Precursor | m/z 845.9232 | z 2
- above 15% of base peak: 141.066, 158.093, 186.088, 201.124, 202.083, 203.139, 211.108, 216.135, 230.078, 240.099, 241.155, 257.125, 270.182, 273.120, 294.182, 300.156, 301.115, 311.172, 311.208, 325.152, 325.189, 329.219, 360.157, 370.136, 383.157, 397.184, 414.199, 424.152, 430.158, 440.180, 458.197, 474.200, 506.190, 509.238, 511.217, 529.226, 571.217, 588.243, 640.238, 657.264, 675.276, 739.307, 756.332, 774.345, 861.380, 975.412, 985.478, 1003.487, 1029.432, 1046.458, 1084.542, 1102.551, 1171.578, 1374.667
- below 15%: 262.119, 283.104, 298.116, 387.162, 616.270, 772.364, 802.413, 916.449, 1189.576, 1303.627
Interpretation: SKLPDFNNSVSNANAL
Certainty: 0.95
Next best: none close
Modified residues: none
Formula: C72H115N21O26
Error: -0.2 ppm
Matched intensity: 39%
Protein: Transcription initiation factor IIE subunit beta (gtf-2e2, G5EG47)
Position in protein: 56-71
Species: Caenorhabditis elegans
Observed mass: 1689.832 Da
Stretches of unproven order: S1-K2, P4-N7, A15-L16
Interpreted peaks: 329.219 is b3, 216.135 is b2, 311.208 is b3-H2O, 474.200 is PDFN internal, 588.243 is PDFNN internal, 1102.551 is b10, 675.276 is PDFNNS internal, 1003.487 is b9, 273.120 is SNA internal, 203.139 is y2, 300.156 is y3-NH3, 360.157 is PDF internal, 257.125 is ANA internal, 1171.578 is b11-H2O, 985.478 is b9-H2O, 1084.542 is b10-H2O, 1374.667 is b13, 916.449 is b8, 1303.627 is b12, 1189.576 is b11, 387.162 is SNAN internal, 802.413 is b7

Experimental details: Origin (species): Caenorhabditis elegans. The sample: strain: syp-4::ha(ie29); gfp::cosa-1(meIs8); genotype: HA-tagged SYP-4, GFP-tagged COSA-1; material: meiotic nuclei from germline; time: young adult (48 hours after L1); medium: peptone-enriched nematode growth medium with E. coli OP50; treatment: bait: anti-HA antibody (SYP-4::HA); extract: anti-HA immunoprecipitation, in-gel digestion. Enzymatic digestion was performed using chymotrypsin.